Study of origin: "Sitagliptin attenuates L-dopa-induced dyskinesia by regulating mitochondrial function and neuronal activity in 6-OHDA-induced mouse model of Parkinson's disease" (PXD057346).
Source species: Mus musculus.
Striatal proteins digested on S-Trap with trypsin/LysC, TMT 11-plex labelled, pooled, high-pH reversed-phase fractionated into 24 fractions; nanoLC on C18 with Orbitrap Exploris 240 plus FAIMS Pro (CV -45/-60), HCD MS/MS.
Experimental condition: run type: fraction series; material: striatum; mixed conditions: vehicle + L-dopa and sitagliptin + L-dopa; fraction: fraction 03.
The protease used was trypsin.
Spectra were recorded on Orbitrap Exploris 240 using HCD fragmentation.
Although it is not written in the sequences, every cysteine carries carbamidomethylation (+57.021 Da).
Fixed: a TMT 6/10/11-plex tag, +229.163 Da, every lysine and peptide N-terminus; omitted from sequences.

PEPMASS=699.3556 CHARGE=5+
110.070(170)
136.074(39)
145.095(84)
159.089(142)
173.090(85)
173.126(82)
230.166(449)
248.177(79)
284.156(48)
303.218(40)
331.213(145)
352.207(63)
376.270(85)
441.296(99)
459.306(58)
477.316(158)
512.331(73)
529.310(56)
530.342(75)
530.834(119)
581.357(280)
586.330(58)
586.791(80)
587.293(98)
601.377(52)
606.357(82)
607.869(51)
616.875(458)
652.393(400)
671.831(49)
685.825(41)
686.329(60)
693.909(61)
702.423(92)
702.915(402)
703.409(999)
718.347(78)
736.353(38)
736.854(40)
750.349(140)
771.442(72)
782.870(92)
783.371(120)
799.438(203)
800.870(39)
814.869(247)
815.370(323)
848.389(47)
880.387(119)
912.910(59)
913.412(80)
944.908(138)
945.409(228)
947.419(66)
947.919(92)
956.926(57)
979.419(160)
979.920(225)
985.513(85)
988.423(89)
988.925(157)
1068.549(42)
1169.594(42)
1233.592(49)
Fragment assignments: 376.270 y1 +K, 477.316 y2 +T, 606.357 y3 +E, 703.409 y4 +P, 352.207 y4(2+), 530.834 y5(2+) +K, 581.357 y6(2+) +T, 616.875 y7(2+) +A, 652.393 y8(2+) +A, 702.915 y9(2+) +T, 331.213 b1 +T, 529.310 b3 +PT, 586.330 b4 +G, 799.438 b6 +NV, 985.513 b7 +W, 1233.592 b9 +M(ox)T, 685.825 b10(2+) +H, 750.349 b11(2+) +E, 814.869 b12(2+) +E, 880.387 b13(2+) +M, 944.908 b14(2+) +E, 988.423 b15(2+) +S, 459.306 y2-H2O, 607.869 y7-H2O(2+), 693.909 y9-H2O(2+), 1068.549 b8-CH4SO, 1169.594 b9-CH4SO, 979.419 b15-H2O(2+), 979.920 b15-NH3(2+), 303.218 a1, 771.442 a6, 145.095 int TA-CO, 173.090 int TA, 512.331 int ATK-H2O, 530.342 int ATK, 601.377 int AATK, 110.070 imm H, 159.089 imm W, 230.166 intact tag, 686.329 b10(2+)+i, 815.370 b12(2+)+i, 945.409 b14(2+)+i, 988.925 b15(2+)+i
Match: TPTGNVWM(ox)THEEMESLTAATKPETK (0.99)
Chemical formula: C143[13C]12H249N34[15N]3O49S2
Calculated mass: 3491.7885 Da
Share of listed intensity explained: 83%
Cleavages seen: 21 of 24
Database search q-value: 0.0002
Species: Mus musculus
Residues whose order the peaks leave open: P2-T3, N5-V6, M8-T9